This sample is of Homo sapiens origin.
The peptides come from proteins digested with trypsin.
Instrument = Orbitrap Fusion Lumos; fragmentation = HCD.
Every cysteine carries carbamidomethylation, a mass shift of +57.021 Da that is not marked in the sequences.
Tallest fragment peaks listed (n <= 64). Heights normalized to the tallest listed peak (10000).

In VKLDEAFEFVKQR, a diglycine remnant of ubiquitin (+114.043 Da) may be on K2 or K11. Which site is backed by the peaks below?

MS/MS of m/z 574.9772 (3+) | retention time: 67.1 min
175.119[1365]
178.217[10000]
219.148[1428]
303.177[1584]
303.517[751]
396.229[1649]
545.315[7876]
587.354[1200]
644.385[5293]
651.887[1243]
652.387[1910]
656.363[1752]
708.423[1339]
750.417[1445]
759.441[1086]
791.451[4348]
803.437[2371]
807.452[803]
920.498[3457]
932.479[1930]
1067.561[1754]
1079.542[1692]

On the basis of y3 at 545.315, y4 at 644.385 and y5 at 791.451, the site that fits is K11, not K2. Localized to K11: VKLDEAFEFVK[GG]QR.

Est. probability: 99%
Annotation: 175.119 -> y1, 303.177 -> y2, 396.229 -> y5(2+), 545.315 -> y3, 644.385 -> y4, 656.363 -> b6, 791.451 -> y5, 803.437 -> b7, 920.498 -> y6, 932.479 -> b8, 1067.561 -> y7, 1079.542 -> b9